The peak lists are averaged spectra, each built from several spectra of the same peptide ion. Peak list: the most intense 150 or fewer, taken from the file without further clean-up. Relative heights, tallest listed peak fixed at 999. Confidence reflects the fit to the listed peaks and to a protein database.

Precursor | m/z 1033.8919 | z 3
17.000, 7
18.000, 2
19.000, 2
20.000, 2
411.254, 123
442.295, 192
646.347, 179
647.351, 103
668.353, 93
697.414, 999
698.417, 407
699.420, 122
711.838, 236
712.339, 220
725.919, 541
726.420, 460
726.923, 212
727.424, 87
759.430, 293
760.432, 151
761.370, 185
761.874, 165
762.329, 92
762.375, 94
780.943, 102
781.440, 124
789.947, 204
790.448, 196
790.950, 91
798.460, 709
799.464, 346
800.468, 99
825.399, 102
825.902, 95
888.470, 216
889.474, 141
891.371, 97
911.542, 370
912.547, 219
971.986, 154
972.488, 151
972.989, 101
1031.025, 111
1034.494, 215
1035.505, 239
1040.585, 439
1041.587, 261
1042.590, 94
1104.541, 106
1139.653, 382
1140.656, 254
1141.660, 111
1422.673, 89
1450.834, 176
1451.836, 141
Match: ILFGGSAIESEGNFVQPTIVEITPSAPVVK
P(correct): 90%
Molecular formula: C142H227N33O44
Monoisotopic mass: 3098.6540 Da
Matched intensity: 79%
Residues the ladder does not order: I1-A7, S10-E11, G12-F14, P17-I19, P24-A26, P27-K30
Fragment annotation: 442.30 y4; 697.41 y7; 798.46 y8; 911.54 y9; 1040.59 y10; 1139.65 y11; 1450.83 y14; 725.92 y14(2+); 789.95 y15(2+); 646.35 b7; 759.43 b8; 888.47 b9; 1104.54 b11; 1422.67 b14; 781.44 y8-NH3; 780.94 y15-H2O(2+); 411.25 int(PTIV); 647.35 b7 isotope; 698.42 y7 isotope; 699.42 y7 2nd isotope; 726.42 y14(2+) isotope; 726.92 y14(2+) 2nd isotope; 727.42 y14(2+) 3rd isotope; 760.43 b8 isotope; 790.45 y15(2+) isotope; 790.95 y15(2+) 2nd isotope; 799.46 y8 isotope; 800.47 y8 2nd isotope; 889.47 b9 isotope; 912.55 y9 isotope; 1041.59 y10 isotope; 1042.59 y10 2nd isotope; 1140.66 y11 isotope; 1141.66 y11 2nd isotope; 1451.84 y14 isotope

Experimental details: organism=Zea mays. Fragmentation: CID.